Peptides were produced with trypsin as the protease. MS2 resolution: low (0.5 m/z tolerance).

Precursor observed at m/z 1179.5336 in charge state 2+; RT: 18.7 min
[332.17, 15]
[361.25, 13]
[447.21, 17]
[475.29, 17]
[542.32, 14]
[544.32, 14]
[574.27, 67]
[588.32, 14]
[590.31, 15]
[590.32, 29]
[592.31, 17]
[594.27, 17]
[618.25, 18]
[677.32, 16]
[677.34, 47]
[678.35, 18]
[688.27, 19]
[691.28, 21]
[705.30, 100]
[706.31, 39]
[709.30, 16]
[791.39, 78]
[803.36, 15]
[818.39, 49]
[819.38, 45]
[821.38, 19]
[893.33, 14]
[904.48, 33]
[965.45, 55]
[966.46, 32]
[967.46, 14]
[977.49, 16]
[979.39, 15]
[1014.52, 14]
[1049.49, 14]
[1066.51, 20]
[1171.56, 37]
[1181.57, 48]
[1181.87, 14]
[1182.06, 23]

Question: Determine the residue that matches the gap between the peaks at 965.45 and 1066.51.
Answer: The gap comes to 101.06. The residue that fits is threonine (T), residue mass 101.05.

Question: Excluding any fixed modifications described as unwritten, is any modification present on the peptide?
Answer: Negative.

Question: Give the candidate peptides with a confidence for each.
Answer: {"AMENQMLFTETSALNSDNVDK": "near certain"}

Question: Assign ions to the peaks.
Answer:
  332.17 b3
  361.25 y3
  475.29 y4
  574.27 b5
  590.32 y5
  677.34 y6
  678.35 y6 isotope
  688.27 b6-NH3
  705.30 b6
  706.31 b6 isotope
  791.39 y7
  818.39 b7
  904.48 y8
  965.45 b8
  966.46 b8 isotope
  1049.49 b9-NH3
  1066.51 b9

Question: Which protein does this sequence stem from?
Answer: GTP-binding protein YPT32/YPT11 (YPT32, P51996), residues 145 to 165.

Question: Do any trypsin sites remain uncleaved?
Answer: There are none.